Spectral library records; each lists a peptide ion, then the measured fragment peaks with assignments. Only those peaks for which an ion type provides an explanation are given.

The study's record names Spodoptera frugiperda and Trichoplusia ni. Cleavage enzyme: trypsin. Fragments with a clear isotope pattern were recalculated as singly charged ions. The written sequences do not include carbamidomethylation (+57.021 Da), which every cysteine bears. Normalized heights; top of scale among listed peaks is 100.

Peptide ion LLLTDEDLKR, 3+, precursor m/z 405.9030
158.092 3 y(1)-NH3
175.119 40 y(1)
187.144 36 internal LT-CO
189.087 6 internal TD-CO
197.128 5 internal LT-H2O
199.180 93 a(2)
208.653 6 y(3)^2+
215.139 12 internal LT
217.082 12 internal TD
227.175 23 b(2)
245.076 4 internal DE
286.188 3 y(2)-NH3
303.213 9 y(2)
360.103 5 internal DED
416.298 24 y(3)
461.150 2 internal TDED
531.325 21 y(4)
642.357 16 y(5)-H2O
660.367 44 y(5)
758.373 5 y(6)-NH3
775.394 81 y(6)
858.432 11 y(7)-H2O
859.421 4 y(7)-NH3
876.441 100 y(7)
971.515 6 y(8)-H2O
989.529 15 y(8)
Probability correct: 0.99

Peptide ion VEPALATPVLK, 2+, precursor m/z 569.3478
129.102 39 y(1)-H2O
130.087 23 y(1)-NH3
147.113 42 y(1)
201.124 100 a(2)
229.118 40 b(2)
260.197 32 y(2)
282.182 35 internal PAL
310.212 16 internal PVL
353.219 15 internal PALA
456.318 82 y(4)
557.367 26 y(5)
628.403 49 y(6)
741.487 80 y(7)
812.524 65 y(8)
909.578 76 y(9)
Probability correct: 0.99

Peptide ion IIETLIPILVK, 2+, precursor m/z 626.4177
129.102 8 y(1)-H2O
130.086 6 y(1)-NH3
147.113 14 y(1)
183.149 12 internal IP-CO
185.164 3 internal LV-CO
187.144 4 internal TL-CO
197.128 4 internal TL-H2O
199.180 100 a(2)
211.144 21 internal IP
213.087 7 internal ET-H2O
213.159 2 internal LV
215.139 11 internal TL
227.175 32 b(2)
231.097 4 internal ET
243.133 7 internal IE
246.181 8 y(2)
324.228 39 internal LIP
326.170 19 internal IET-H2O
328.224 4 a(3)
344.182 16 internal IET
356.218 4 b(3)
359.265 19 y(3)
423.296 18 internal PILV
429.270 4 a(4)
437.311 5 internal LIPI
439.255 9 b(4)-H2O
457.266 8 b(4)
552.342 2 b(5)-H2O
569.402 74 y(5)
682.486 13 y(6)
795.569 6 y(7)
896.617 12 y(8)
1007.654 4 y(9)-H2O
1025.662 18 y(9)
Probability correct: 0.99